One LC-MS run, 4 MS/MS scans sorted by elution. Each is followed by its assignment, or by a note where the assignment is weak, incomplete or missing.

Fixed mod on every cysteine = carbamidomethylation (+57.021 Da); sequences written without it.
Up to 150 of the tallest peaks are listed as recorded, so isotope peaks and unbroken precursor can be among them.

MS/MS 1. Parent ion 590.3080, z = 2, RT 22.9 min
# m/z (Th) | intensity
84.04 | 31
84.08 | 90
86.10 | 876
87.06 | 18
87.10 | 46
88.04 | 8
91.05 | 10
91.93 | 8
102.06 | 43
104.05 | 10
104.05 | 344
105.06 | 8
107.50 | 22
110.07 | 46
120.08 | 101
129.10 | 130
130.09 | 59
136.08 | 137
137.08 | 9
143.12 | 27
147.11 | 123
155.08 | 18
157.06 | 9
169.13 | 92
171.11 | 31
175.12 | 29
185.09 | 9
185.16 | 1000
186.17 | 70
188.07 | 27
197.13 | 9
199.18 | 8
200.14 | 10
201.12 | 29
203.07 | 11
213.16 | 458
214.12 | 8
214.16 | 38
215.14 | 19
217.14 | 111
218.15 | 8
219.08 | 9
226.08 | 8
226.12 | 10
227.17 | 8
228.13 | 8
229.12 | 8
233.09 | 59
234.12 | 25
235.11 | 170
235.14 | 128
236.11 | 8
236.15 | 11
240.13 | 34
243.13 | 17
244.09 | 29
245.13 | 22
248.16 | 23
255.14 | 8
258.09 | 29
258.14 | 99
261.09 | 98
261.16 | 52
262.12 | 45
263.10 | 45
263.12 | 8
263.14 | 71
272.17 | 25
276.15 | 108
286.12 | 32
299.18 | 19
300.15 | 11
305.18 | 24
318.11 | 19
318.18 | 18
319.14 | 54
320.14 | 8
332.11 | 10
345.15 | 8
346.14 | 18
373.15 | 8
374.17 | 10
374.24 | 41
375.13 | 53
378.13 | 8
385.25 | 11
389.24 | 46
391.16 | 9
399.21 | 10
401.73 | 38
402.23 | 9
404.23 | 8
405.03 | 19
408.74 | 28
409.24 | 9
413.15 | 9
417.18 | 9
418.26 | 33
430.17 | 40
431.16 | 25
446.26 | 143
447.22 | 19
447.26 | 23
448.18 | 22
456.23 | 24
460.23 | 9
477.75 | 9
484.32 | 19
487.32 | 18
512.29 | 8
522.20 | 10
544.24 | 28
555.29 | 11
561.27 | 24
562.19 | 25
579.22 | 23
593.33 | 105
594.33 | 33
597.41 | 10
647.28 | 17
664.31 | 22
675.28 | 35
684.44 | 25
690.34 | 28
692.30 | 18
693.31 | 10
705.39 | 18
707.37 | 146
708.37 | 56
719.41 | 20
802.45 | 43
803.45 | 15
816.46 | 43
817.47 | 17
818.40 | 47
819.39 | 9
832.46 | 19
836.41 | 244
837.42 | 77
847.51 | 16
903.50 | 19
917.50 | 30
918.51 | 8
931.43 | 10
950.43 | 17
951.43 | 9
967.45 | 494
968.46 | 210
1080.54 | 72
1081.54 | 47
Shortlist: no confident match

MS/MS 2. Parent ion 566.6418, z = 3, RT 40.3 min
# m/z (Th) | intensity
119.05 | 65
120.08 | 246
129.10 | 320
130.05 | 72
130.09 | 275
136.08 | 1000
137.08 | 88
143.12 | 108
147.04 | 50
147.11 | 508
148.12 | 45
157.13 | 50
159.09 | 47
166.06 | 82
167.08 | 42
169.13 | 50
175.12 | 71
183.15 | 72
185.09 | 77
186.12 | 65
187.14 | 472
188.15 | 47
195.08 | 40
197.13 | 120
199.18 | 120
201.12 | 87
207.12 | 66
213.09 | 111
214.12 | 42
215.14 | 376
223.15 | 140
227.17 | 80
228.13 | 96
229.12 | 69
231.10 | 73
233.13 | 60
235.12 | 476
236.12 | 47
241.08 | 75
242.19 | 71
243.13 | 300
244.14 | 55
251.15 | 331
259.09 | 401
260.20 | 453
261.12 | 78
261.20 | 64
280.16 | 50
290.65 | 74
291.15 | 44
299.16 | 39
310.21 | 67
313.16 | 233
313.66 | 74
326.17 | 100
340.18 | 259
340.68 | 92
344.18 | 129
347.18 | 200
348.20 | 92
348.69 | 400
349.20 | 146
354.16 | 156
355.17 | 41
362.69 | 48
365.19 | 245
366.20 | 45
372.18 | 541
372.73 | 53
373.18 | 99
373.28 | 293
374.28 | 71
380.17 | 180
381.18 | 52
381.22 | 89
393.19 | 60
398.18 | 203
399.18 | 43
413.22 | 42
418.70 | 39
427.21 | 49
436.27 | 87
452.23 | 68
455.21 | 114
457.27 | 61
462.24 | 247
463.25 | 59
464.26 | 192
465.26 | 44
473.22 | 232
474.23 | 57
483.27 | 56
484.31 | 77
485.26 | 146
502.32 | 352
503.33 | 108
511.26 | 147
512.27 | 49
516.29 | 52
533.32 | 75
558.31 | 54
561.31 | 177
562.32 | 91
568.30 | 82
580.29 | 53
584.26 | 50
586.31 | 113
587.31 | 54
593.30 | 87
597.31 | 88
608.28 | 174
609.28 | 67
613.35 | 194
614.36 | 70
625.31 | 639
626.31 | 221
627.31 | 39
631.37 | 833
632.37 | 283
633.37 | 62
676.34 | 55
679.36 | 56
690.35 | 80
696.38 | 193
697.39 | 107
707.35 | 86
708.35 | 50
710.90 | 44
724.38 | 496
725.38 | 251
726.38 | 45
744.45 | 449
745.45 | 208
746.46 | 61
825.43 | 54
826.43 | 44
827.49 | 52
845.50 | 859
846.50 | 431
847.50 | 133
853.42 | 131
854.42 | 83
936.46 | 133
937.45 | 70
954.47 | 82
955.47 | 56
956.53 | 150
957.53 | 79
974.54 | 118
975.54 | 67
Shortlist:
1. YPHLNVQ(deam)TLEELLK | confident, 99%
Chemical formula: C78H124N18O24 | Precursor error: -0.0 ppm | Protein match: 8-amino-7-oxononanoate synthase (COPRO5265_1289, B5Y9Z4) | Protein's organism: Coprothermobacter proteolyticus | Residues whose order the peaks leave open: Y1-P2
Peak annotations: 147.11 = y1, 260.20 = y2, 373.28 = y3, 187.14 = y3^2, 502.32 = y4, 631.37 = y5, 744.45 = y6, 372.73 = y6^2, 845.50 = y7, 974.54 = y8, 261.12 = b2, 398.18 = b3, 511.26 = b4, 625.31 = b5, 313.16 = b5^2, 724.38 = b6, 362.69 = b6^2, 853.42 = b7, 427.21 = b7^2, 954.47 = b8, 129.10 = y1-18, 130.09 = y1-17, 242.19 = y2-18, 484.31 = y4-18, 613.35 = y5-18, 827.49 = y7-18, 956.53 = y8-18, 380.17 = b3-18, 608.28 = b5-17, 707.35 = b6-17, 418.70 = b7-17^2, 936.46 = b8-18, 233.13 = a2, 483.27 = a4, 597.31 = a5, 696.38 = a6, 825.43 = a7, 186.12 = internal NV-28, 197.13 = internal TL-18, 199.18 = internal LL-28, 201.12 = internal VQ(deam)-28, 207.12 = internal PH-28, 213.09 = internal Q(deam)T-18, 214.12 = internal NV, 215.14 = internal TL, 223.15 = internal HL-28, 227.17 = internal LL, 228.13 = internal LN, 229.12 = internal VQ(deam), 231.10 = internal Q(deam)T, 235.12 = internal PH, 241.08 = internal EE-18, 243.13 = internal LE, 251.15 = internal HL, 259.09 = internal EE, 326.17 = internal Q(deam)TL-18, 344.18 = internal Q(deam)TL, 348.20 = internal PHL, 354.16 = internal LEE-18, 365.19 = internal HLN, 372.18 = internal LEE, 462.24 = internal PHLN, 464.26 = internal HLNV, 473.22 = internal Q(deam)TLE, 485.26 = internal LEEL, 561.31 = internal PHLNV, 690.35 = internal PHLNVQ(deam), 136.08 = Imm-Y, 137.08 = Imm-Y M+1, 148.12 = y1 M+1, 236.12 = internal PH M+1, 244.14 = internal LE M+1, 261.20 = y2 M+1, 313.66 = b5^2 M+1, 355.17 = internal LEE-18 M+1, 366.20 = internal HLN M+1, 373.18 = internal LEE M+1, 374.28 = y3 M+1, 381.18 = b3-18 M+1, 399.18 = b3 M+1, 463.25 = internal PHLN M+1, 465.26 = internal HLNV M+1, 474.23 = internal Q(deam)TLE M+1, 503.33 = y4 M+1, 512.27 = b4 M+1, 562.32 = internal PHLNV M+1, 609.28 = b5-17 M+1, 614.36 = y5-18 M+1, 626.31 = b5 M+1, 627.31 = b5 M+2, 632.37 = y5 M+1, 633.37 = y5 M+2, 697.39 = a6 M+1, 708.35 = b6-17 M+1, 725.38 = b6 M+1, 726.38 = b6 M+2, 745.45 = y6 M+1, 746.46 = y6 M+2, 826.43 = a7 M+1, 846.50 = y7 M+1, 847.50 = y7 M+2, 854.42 = b7 M+1, 937.45 = b8-18 M+1, 955.47 = b8 M+1, 957.53 = y8-18 M+1, 975.54 = y8 M+1

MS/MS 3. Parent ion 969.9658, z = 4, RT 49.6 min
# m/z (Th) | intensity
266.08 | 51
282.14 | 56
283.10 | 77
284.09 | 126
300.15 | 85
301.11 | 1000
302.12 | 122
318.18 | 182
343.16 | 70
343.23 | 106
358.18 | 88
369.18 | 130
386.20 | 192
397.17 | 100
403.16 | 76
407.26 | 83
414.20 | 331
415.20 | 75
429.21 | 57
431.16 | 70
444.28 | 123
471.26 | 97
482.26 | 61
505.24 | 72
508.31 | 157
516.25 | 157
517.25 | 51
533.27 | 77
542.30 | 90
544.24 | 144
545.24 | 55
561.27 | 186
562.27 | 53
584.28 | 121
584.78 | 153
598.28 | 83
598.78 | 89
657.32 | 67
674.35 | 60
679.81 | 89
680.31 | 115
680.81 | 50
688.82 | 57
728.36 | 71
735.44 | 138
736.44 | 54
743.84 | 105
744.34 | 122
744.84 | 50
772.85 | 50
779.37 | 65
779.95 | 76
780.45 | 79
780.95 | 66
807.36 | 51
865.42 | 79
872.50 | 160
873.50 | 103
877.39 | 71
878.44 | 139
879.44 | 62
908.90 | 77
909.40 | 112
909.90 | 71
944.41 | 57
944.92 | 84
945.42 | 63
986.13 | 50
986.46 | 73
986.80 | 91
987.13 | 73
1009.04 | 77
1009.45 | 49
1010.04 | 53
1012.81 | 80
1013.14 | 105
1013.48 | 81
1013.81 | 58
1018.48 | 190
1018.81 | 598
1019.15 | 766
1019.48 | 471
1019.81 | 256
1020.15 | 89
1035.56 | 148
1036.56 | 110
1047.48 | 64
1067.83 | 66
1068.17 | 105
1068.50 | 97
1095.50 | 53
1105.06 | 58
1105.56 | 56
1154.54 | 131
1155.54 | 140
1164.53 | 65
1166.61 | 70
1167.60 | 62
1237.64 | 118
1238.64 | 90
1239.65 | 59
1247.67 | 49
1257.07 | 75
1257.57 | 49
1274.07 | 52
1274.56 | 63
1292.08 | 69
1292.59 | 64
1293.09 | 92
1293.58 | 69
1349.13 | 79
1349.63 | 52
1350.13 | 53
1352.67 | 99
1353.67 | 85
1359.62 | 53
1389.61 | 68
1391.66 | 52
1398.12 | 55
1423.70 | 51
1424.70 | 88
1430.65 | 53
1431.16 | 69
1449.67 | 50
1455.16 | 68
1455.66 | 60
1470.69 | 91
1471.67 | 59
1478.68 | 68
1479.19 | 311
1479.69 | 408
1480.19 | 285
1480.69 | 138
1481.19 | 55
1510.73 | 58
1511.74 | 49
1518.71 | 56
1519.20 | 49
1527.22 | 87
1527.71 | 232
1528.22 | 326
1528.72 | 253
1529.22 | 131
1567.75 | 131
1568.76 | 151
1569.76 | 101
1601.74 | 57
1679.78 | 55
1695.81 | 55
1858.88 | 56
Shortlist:
1. NEGLFIFPPYLAGEHSGWYQGSADAMYHNITFLK with an M+3 precursor | tentative, 55%
2. NEGLFIFPPYLAGEHSGWYQ(deam)GSADAMYHNITFLK with an M+2 precursor | tentative, 45%
Protein match: Glucose-1-phosphate adenylyltransferase, GlgD subunit (Cthe_3167, A3DK83) | Protein's organism: Acetivibrio thermocellus
Peak annotations (first sequence): 407.26 = y3, 508.31 = y4, 735.44 = y6, 872.50 = y7, 1035.56 = y8, 1166.61 = y9, 1237.64 = y10, 1352.67 = y11, 1423.70 = y12, 1510.73 = y13, 1567.75 = y14, 1695.81 = y15, 1858.88 = y16, 1292.08 = y23^2, 1478.68 = y26^2, 986.13 = y26^3, 1527.22 = y27^2, 1018.48 = y27^3, 301.11 = b3, 414.20 = b4, 561.27 = b5, 674.35 = b6, 1154.54 = y20-18^2, 1518.71 = y27-17^2, 283.10 = b3-18, 284.09 = b3-17, 397.17 = b4-17, 544.24 = b5-17, 657.32 = b6-17, 386.20 = a4, 533.27 = a5, 282.14 = internal EGL-18, 300.15 = internal EGL, 318.18 = internal GLF, 358.18 = internal PPY, 471.26 = internal PPYL, 505.24 = internal FPPY, 542.30 = internal PPYLA, 302.12 = b3 M+1, 415.20 = b4 M+1, 545.24 = b5-17 M+1, 562.27 = b5 M+1, 736.44 = y6 M+1, 873.50 = y7 M+1, 986.46 = y26^3 M+1, 986.80 = y26^3 M+2, 987.13 = y26^3 M+3, 1018.81 = y27^3 M+1, 1019.15 = y27^3 M+2, 1019.48 = y27^3 M+3, 1036.56 = y8 M+1, 1238.64 = y10 M+1, 1239.65 = y10 M+2, 1292.59 = y23^2 M+1, 1293.09 = y23^2 M+2, 1293.58 = y23^2 M+3, 1353.67 = y11 M+1, 1424.70 = y12 M+1, 1479.19 = y26^2 M+1, 1479.69 = y26^2 M+2, 1480.19 = y26^2 M+3, 1511.74 = y13 M+1, 1519.20 = y27-17^2 M+1, 1527.71 = y27^2 M+1, 1528.22 = y27^2 M+2, 1528.72 = y27^2 M+3, 1568.76 = y14 M+1, 1569.76 = y14 M+2

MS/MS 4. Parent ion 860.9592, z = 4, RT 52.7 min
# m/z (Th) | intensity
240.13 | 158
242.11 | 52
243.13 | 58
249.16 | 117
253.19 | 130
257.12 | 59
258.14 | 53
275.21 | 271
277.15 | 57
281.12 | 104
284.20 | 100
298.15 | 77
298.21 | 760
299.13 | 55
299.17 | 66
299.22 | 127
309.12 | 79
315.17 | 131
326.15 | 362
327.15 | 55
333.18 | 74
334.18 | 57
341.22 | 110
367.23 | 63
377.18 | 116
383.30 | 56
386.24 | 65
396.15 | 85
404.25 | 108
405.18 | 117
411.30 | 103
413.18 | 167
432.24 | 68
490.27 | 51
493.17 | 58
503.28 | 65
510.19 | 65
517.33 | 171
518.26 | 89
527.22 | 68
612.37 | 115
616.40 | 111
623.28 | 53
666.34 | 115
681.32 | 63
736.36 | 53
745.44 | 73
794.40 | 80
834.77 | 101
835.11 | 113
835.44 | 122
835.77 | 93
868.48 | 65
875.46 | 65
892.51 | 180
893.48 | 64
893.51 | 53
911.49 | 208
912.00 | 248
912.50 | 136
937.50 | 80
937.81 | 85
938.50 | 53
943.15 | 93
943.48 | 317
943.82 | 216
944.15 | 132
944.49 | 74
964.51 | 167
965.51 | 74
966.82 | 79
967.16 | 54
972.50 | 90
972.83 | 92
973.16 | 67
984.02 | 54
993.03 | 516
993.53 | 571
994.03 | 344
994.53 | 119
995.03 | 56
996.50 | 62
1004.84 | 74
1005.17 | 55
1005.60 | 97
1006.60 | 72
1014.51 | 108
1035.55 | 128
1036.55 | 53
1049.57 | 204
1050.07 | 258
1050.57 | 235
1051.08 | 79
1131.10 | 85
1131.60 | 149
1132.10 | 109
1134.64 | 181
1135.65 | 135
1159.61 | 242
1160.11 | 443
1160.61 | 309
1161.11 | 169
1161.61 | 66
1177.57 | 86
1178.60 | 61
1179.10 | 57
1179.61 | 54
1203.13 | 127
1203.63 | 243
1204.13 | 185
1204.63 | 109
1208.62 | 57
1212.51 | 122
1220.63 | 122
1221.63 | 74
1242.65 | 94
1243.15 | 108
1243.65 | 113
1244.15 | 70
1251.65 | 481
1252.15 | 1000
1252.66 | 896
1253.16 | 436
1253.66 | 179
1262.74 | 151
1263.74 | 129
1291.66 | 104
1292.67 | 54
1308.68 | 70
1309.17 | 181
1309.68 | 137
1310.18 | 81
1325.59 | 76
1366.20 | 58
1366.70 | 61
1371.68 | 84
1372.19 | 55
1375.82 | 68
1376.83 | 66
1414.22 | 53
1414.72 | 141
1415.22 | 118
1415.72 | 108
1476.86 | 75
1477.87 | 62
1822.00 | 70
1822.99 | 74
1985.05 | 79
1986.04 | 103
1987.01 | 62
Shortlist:
1. AIIINSPNNPSGYIYSEETLKEIFEVLEKK with an M+2 precursor | confident, 98%
Chemical formula: C157H248N36O50 | Protein match: Aminotransferase (Cthe_0580, A3DCY7) | Protein's organism: Acetivibrio thermocellus | Residues whose order the peaks leave open: A1-I3, N5-S6, P7-N8, S16-E18
Peak annotations: 275.21 = y2, 404.25 = y3, 517.33 = y4, 616.40 = y5, 745.44 = y6, 892.51 = y7, 1005.60 = y8, 1134.64 = y9, 1262.74 = y10, 1375.82 = y11, 1476.86 = y12, 1822.00 = y15, 911.49 = y15^2, 1985.05 = y16, 993.03 = y16^2, 1049.57 = y17^2, 1131.10 = y18^2, 1159.61 = y19^2, 1203.13 = y20^2, 1251.65 = y21^2, 834.77 = y21^3, 1308.68 = y22^2, 1414.22 = y24^2, 943.15 = y24^3, 298.21 = b3, 411.30 = b4, 612.37 = b6, 386.24 = y3-18, 984.02 = y16-18^2, 1242.65 = y21-18^2, 383.30 = a4, 240.13 = internal KE-18, 242.11 = internal PSG, 243.13 = internal EI, 249.16 = internal YI-28, 258.14 = internal KE, 277.15 = internal YI, 281.12 = internal NSP-18, 299.13 = internal NSP, 315.17 = internal INS, 326.15 = internal PNN, 334.18 = internal GYI, 341.22 = internal IIN, 405.18 = internal PSGY, 413.18 = internal NSPN, 518.26 = internal PSGYI, 681.32 = internal PSGYIY, 299.22 = b3 M+1, 327.15 = internal PNN M+1, 835.11 = y21^3 M+1, 835.44 = y21^3 M+2, 835.77 = y21^3 M+3, 893.51 = y7 M+1, 912.00 = y15^2 M+1, 912.50 = y15^2 M+2, 943.48 = y24^3 M+1, 943.82 = y24^3 M+2, 944.15 = y24^3 M+3, 993.53 = y16^2 M+1, 994.03 = y16^2 M+2, 994.53 = y16^2 M+3, 1006.60 = y8 M+1, 1050.07 = y17^2 M+1, 1050.57 = y17^2 M+2, 1051.08 = y17^2 M+3, 1131.60 = y18^2 M+1, 1132.10 = y18^2 M+2, 1135.65 = y9 M+1, 1160.11 = y19^2 M+1, 1160.61 = y19^2 M+2, 1161.11 = y19^2 M+3, 1203.63 = y20^2 M+1, 1204.13 = y20^2 M+2, 1204.63 = y20^2 M+3, 1243.15 = y21-18^2 M+1, 1243.65 = y21-18^2 M+2, 1244.15 = y21-18^2 M+3, 1252.15 = y21^2 M+1, 1252.66 = y21^2 M+2, 1253.16 = y21^2 M+3, 1263.74 = y10 M+1, 1309.17 = y22^2 M+1, 1309.68 = y22^2 M+2, 1310.18 = y22^2 M+3, 1376.83 = y11 M+1, 1414.72 = y24^2 M+1, 1415.22 = y24^2 M+2, 1415.72 = y24^2 M+3, 1477.87 = y12 M+1, 1822.99 = y15 M+1, 1986.04 = y16 M+1

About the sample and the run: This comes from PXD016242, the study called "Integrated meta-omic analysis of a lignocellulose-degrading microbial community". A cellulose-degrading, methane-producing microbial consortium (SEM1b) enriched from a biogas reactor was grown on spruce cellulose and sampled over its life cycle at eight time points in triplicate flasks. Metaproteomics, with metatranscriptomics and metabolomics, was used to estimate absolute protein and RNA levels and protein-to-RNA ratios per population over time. The sample: organism: SEM1b microbial consortium (Ruminiclostridium thermocellum, Coprothermobacter proteolyticus, Methanothermobacter thermautotrophicus and others); material: cells from culture; medium: spruce cellulose medium; time: 18 h. Cleaved with trypsin. Fragmentation by HCD; spectra measured on Q Exactive.